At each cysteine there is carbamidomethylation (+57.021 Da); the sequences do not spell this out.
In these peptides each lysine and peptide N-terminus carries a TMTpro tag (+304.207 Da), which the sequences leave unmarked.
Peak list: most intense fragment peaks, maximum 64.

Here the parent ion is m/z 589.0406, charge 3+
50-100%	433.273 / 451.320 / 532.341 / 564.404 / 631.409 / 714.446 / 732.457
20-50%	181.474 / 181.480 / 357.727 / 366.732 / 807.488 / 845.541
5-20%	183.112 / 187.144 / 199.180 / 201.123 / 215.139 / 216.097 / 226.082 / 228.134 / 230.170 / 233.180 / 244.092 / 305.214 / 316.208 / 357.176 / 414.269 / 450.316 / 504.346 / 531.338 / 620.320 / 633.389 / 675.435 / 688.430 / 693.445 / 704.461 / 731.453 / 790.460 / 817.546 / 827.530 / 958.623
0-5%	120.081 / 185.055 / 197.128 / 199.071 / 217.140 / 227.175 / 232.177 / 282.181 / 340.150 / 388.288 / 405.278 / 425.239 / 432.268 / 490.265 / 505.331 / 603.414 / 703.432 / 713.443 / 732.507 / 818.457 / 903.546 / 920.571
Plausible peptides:
1. QVVTLLNELK 0.99
Formula: C68[13C]14H143N15[15N]4O22; Explained intensity: 74%; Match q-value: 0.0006; Residues the ladder does not order: none
Assignments: {"y1": 451.32, "y2": 564.40, "y3": 693.45, "y4": 807.49, "y5": 920.57, "b1": 433.27, "b2": 532.34, "b3": 631.41, "b4": 732.46, "b5": 845.54, "b6": 958.62, "y3-18": 675.44, "y4-17": 790.46, "y5-17": 903.55, "b4-18": 714.45, "b5-18": 827.53, "a1": 405.28, "a2": 504.35, "a3": 603.41, "a4": 704.46, "a5": 817.55, "internal VT-18": 183.11, "internal TL-28": 187.14, "internal TL-18": 197.13, "internal LL-28": 199.18, "internal VT": 201.12, "internal TL": 215.14, "internal NE-28": 216.10, "internal NE-18": 226.08, "internal LL": 227.18, "internal LN": 228.13, "internal NE": 244.09, "internal LNE": 357.18, "intact tag": 305.21}

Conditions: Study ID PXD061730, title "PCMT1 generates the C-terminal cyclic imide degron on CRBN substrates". Species listed for the study: Homo sapiens and Mus musculus. Sample details: run type: fraction series; material: hippocampus; tmt channels: wild type and Crbn knockout mice (4 each); fraction: 4. The enzyme used for digestion was trypsin. Acquired on Orbitrap Eclipse with HCD.